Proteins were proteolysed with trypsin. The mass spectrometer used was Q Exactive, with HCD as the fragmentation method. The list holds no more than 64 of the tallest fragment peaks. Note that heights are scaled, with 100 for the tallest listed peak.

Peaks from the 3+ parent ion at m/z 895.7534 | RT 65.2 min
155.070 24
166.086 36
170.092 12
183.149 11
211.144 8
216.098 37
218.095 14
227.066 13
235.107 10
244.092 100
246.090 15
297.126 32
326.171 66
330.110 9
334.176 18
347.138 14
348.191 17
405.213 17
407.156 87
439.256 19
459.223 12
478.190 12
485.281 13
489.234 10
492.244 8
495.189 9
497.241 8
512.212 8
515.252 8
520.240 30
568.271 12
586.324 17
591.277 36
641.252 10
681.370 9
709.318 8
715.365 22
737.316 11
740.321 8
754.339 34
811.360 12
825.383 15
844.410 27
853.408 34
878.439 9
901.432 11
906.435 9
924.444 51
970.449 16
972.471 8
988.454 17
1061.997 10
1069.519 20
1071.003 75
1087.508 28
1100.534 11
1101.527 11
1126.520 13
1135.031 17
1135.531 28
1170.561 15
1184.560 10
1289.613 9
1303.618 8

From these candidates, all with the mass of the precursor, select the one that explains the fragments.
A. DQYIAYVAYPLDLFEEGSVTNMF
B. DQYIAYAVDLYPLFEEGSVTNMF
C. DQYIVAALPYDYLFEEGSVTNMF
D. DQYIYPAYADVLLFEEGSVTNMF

DQYIAYVAYPLDLFEEGSVTNMF, listed as A. Matched b and y fragment ions: 12 for A, 10 for B, 6 for C and 6 for D.

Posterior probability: 99%
Peak annotations: 244.092 is b2; 407.156 is b3; 326.171 is internal-PLD; 924.444 is b8; 216.098 is a2; 591.277 is b5; 166.086 is y1; 853.408 is b7; 754.339 is b6; 297.126 is y2; 520.240 is b4; 1087.508 is b9; 715.365 is internal-PLDLFE; 439.256 is internal-PLDL; 334.176 is internal-AYV; 405.213 is internal-QYI; 348.191 is internal-YIA; 586.324 is internal-PLDLF; 246.090 is internal-NM; 218.095 is internal-NM-CO; 347.138 is internal-TNM; 227.066 is b2-NH3; 183.149 is internal-PL-CO; 737.316 is b6-NH3; 235.107 is internal-AY; 1184.560 is b10; 489.234 is internal-YPLD; 906.435 is b8-H2O; 495.189 is y4-NH3; 492.244 is a4; 497.241 is internal-YVAY; 211.144 is internal-PL; 512.212 is y4